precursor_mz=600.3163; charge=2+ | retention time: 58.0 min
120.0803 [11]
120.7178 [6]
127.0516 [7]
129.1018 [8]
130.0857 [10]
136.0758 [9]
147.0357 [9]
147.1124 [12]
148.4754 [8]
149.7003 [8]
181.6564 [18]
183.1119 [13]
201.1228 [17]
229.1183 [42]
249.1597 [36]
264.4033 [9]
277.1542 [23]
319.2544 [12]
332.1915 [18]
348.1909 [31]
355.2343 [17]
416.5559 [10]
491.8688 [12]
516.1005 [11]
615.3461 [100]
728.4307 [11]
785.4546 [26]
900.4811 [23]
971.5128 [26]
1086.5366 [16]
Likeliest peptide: IDADGLPSVGQK
How sure: almost certain
Modifications: none
Error: -1.1 ppm
Cleavages seen: 8 of 11
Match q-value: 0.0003
Observed mass: 1198.618 Da
Order not shown by the fragments: P7-V9, G10-Q11
Fragment assignments: 147.1124 -> y1 +K | 332.1915 -> y3 +GQ | 615.3461 -> y6 +PSV | 728.4307 -> y7 +L | 785.4546 -> y8 +G | 900.4811 -> y9 +D | 971.5128 -> y10 +A | 1086.5366 -> y11 +D | 229.1183 -> b2 +ID | 129.1018 -> y1-H2O | 130.0857 -> y1-NH3 | 201.1228 -> a2

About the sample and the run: Organism of origin: Arabidopsis thaliana. Recorded for this sample: material: leaf; extract: anti-GFP immunoprecipitate, on-bead tryptic digest. The proteins were cleaved with trypsin. Instrument for these spectra: LTQ Orbitrap.